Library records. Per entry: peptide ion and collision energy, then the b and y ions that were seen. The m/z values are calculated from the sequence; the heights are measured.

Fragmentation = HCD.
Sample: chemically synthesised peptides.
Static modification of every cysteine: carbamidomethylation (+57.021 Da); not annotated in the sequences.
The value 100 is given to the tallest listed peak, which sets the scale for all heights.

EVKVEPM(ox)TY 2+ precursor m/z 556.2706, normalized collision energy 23
527.217 / 100 <y4>
283.129 / 92 <y2>
585.324 / 63 <b5>
829.412 / 54 <b7>
182.081 / 45 <y1>
883.423 / 26 <y7>
930.460 / 21 <b8>
465.734 / 19 <b8++>
415.210 / 15 <b7++>
229.118 / 12 <b2>
456.282 / 11 <b4>
357.213 / 10 <b3>
430.164 / 4 <y3>
682.377 / 4 <b6>
656.260 / 4 <y5>
341.692 / 3 <b6++>
755.328 / 3 <y6>
982.491 / 1 <y8>

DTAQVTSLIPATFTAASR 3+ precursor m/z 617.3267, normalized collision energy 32
921.479 / 100 <y9>
505.273 / 46 <y5>
652.341 / 37 <y6>
753.389 / 37 <y7>
461.243 / 32 <y9++>
217.082 / 27 <b2>
175.119 / 26 <y1>
824.426 / 25 <y8>
404.225 / 17 <y4>
416.178 / 16 <b4>
929.494 / 15 <b9>
288.119 / 13 <b3>
333.188 / 12 <y3>

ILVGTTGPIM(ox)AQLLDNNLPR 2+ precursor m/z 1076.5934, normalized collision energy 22
272.172 / 100 <y2>
963.509 / 74 <y18++>
913.975 / 69 <y17++>
1567.826 / 46 <y14>
728.369 / 42 <y6>
1510.805 / 37 <y13>
954.537 / 33 <y8>
841.453 / 32 <y7>
1153.632 / 30 <y10>
613.342 / 30 <y5>
642.382 / 28 <b7>
834.941 / 25 <y15++>
1300.668 / 25 <y11>
585.361 / 24 <b6>
1082.595 / 23 <y9>
385.256 / 23 <y3>
852.519 / 19 <b9>
885.464 / 19 <y16++>
484.313 / 19 <b5>
227.175 / 19 <b2>
1668.874 / 19 <y15>
784.417 / 15 <y14++>
1198.650 / 14 <b12>
1311.734 / 13 <b13>
1424.818 / 12 <b14>
755.906 / 11 <y13++>
1070.591 / 11 <b11>
499.299 / 11 <y4>
1881.015 / 9 <b18>
999.554 / 8 <b10>
326.244 / 8 <b3>
1539.845 / 8 <b15>
1020.051 / 6 <y19++>
175.119 / 5 <y1>
383.265 / 4 <b4>
1413.752 / 3 <y12>
1826.943 / 3 <y17>
1769.921 / 3 <y16>

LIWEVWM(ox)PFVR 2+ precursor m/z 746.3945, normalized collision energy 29
851.423 / 100 <y6>
950.492 / 66 <y7>
518.309 / 65 <y4>
1079.534 / 46 <y8>
665.344 / 40 <y5>
1265.614 / 40 <y9>
542.297 / 24 <b4>
227.175 / 21 <b2>
413.255 / 16 <b3>
175.119 / 13 <y1>
633.310 / 9 <y9++>
641.366 / 7 <b5>
274.187 / 3 <y2>
426.215 / 3 <y6++>
475.749 / 2 <y7++>

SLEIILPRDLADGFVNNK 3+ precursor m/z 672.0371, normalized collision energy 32
201.123 / 100 <b2>
786.431 / 97 <y14++>
330.166 / 82 <b3>
907.494 / 75 <y16++>
673.347 / 67 <y12++>
842.973 / 60 <y15++>
729.889 / 59 <y13++>
375.199 / 35 <y3>
678.357 / 26 <y6>
261.156 / 23 <y2>
443.250 / 23 <b4>
474.267 / 16 <y4>
147.113 / 13 <y1>
793.384 / 7 <y7>
556.334 / 6 <b5>
1345.686 / 6 <y12>
864.421 / 5 <y8>
624.820 / 3 <y11++>
621.336 / 2 <y5>

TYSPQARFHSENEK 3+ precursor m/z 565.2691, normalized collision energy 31
715.345 / 100 <y12++>
671.829 / 50 <y11++>
265.118 / 18 <b2>
796.876 / 9 <y13++>
623.302 / 7 <y10++>
606.273 / 7 <y5>
147.113 / 7 <y1>
559.273 / 7 <y9++>
390.198 / 5 <y3>
352.150 / 4 <b3>
774.347 / 3 <b13++>
743.332 / 2 <y6>
276.155 / 1 <y2>
890.400 / 1 <y7>
519.241 / 1 <y4>

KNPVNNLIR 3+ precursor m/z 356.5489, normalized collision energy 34
288.203 / 100 <y2>
175.119 / 85 <y1>
401.287 / 25 <y3>
340.198 / 20 <b3>
515.330 / 19 <y4>
243.145 / 16 <b2>
439.266 / 12 <b4>
629.373 / 10 <y5>
553.309 / 7 <b5>
667.352 / 4 <b6>
201.147 / 2 <y3++>
220.137 / 1 <b4++>
413.251 / 1 <y7++>
277.158 / 1 <b5++>
144.605 / 1 <y2++>

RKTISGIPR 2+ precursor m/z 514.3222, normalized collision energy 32
175.119 / 100 <y1>
756.473 / 53 <b7>
871.536 / 49 <y8>
743.441 / 23 <y7>
272.172 / 22 <y2>
853.525 / 18 <b8>
642.393 / 13 <y6>
643.389 / 12 <b6>

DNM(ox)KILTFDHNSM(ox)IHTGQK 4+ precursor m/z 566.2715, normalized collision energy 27
766.352 / 100 <y13++>
390.189 / 89 <y10+++>
642.294 / 68 <y11++>
584.780 / 61 <y10++>
477.554 / 55 <y12+++>
678.336 / 53 <y17+++>
548.931 / 51 <y14+++>
618.292 / 49 <b5>
715.828 / 49 <y12++>
433.241 / 46 <y4>
147.113 / 46 <y1>
629.324 / 41 <y16+++>
822.894 / 41 <y14++>
570.299 / 38 <y5>
511.237 / 38 <y13+++>
673.314 / 34 <b11++>
230.077 / 28 <b2>
516.251 / 27 <y9++>
705.991 / 27 <b18+++>
586.626 / 26 <y15+++>
731.376 / 26 <b6>
377.113 / 23 <b3>
428.531 / 22 <y11+++>
716.830 / 21 <b12++>
879.436 / 20 <y15++>
1031.494 / 18 <y9>
832.423 / 18 <b7>
1094.519 / 16 <b9>
416.715 / 15 <b7++>
459.229 / 14 <y8++>
644.298 / 14 <b16+++>
663.305 / 13 <b17+++>
285.653 / 13 <y5++>

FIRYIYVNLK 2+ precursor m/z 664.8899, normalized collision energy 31
1069.583 / 100 <b8>
955.540 / 61 <b7>
856.472 / 50 <b6>
147.113 / 43 <y1>
260.197 / 32 <y2>
1182.667 / 25 <b9>
693.408 / 25 <b5>
374.240 / 23 <y3>
636.372 / 8 <y5>
417.261 / 8 <b3>
473.308 / 8 <y4>
912.519 / 8 <y7>
535.295 / 7 <b8++>
428.739 / 6 <b6++>
580.324 / 6 <b4>
591.837 / 5 <b9++>
478.274 / 5 <b7++>
261.160 / 4 <b2>
1068.620 / 3 <y8>
749.456 / 2 <y6>
534.814 / 1 <y8++>

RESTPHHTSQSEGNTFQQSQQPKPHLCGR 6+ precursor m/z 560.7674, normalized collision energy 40
739.367 / 100 <y6>
708.342 / 72 <b6>
964.515 / 37 <y8>
474.231 / 35 <b4>
370.187 / 31 <y6++>
482.761 / 26 <y8++>
581.273 / 25 <b10++>
505.255 / 25 <y4>
392.171 / 24 <y3>
654.336 / 23 <y11++>
423.204 / 20 <b7++>
175.119 / 19 <y1>
517.244 / 18 <b9++>
642.314 / 17 <y5>
473.728 / 16 <b8++>
718.365 / 15 <y12++>
845.401 / 15 <b7>
717.821 / 13 <b13++>
774.843 / 12 <b14++>
321.661 / 11 <y5++>
689.311 / 10 <b12++>
624.789 / 9 <b11++>
232.140 / 8 <y2>
571.283 / 8 <b5>
782.394 / 7 <y13++>
434.235 / 6 <y7++>
867.462 / 5 <y7>
286.145 / 5 <b5++>
286.151 / 5 <b2>
345.165 / 4 <b9+++>
373.183 / 3 <b3>
354.675 / 3 <b6++>
387.851 / 3 <b10+++>

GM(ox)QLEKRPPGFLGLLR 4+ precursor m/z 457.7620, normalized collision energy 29
458.309 / 100 <y4>
629.324 / 44 <b11++>
555.790 / 22 <b10++>
288.203 / 16 <y2>
401.287 / 9 <y3>
571.393 / 9 <y5>
333.123 / 6 <b3>
175.119 / 6 <y1>
714.377 / 5 <b13++>
205.064 / 5 <b2>
286.200 / 3 <y5++>
446.207 / 3 <b4>
685.866 / 2 <b12++>
575.249 / 2 <b5>
201.147 / 2 <y3++>
541.995 / 1 <y14+++>
591.006 / 1 <y15+++>
229.658 / 1 <y4++>
691.917 / 1 <y12++>
627.396 / 1 <y11++>
859.445 / 1 <b7>
499.308 / 1 <y13+++>
563.348 / 1 <y10++>
748.459 / 1 <y13++>
478.753 / 1 <b8++>
718.461 / 1 <y6>
419.885 / 1 <b11+++>
770.919 / 1 <b14++>
485.298 / 1 <y9++>
370.862 / 1 <b10+++>
775.482 / 1 <y7>
144.605 / 1 <y2++>

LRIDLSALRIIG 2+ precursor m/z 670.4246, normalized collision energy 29
498.303 / 100 <b4>
842.546 / 100 <y8>
519.825 / 84 <b9++>
632.909 / 71 <b11++>
1070.657 / 52 <y10>
729.462 / 27 <y7>
576.367 / 25 <b10++>
270.192 / 23 <b2>
957.573 / 23 <y9>
769.457 / 16 <b7>
189.123 / 14 <y2>
611.388 / 13 <b5>
613.883 / 11 <y11++>
882.541 / 9 <b8>

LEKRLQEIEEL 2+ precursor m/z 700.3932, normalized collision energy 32
243.134 / 100 <b2>
897.515 / 96 <b7>
1139.642 / 67 <b9>
570.325 / 55 <b9++>
1010.599 / 53 <b8>
634.846 / 52 <b10++>
505.803 / 37 <b8++>
132.102 / 36 <y1>
768.473 / 35 <b6>
449.261 / 29 <b7++>
1268.684 / 15 <b10>
1157.652 / 12 <y9>
261.145 / 11 <y2>
643.851 / 10 <y10++>
527.330 / 9 <b4>
579.330 / 8 <y9++>
640.414 / 7 <b5>
390.187 / 7 <y3>
1029.557 / 6 <y8>
384.740 / 6 <b6++>
1286.695 / 5 <y10>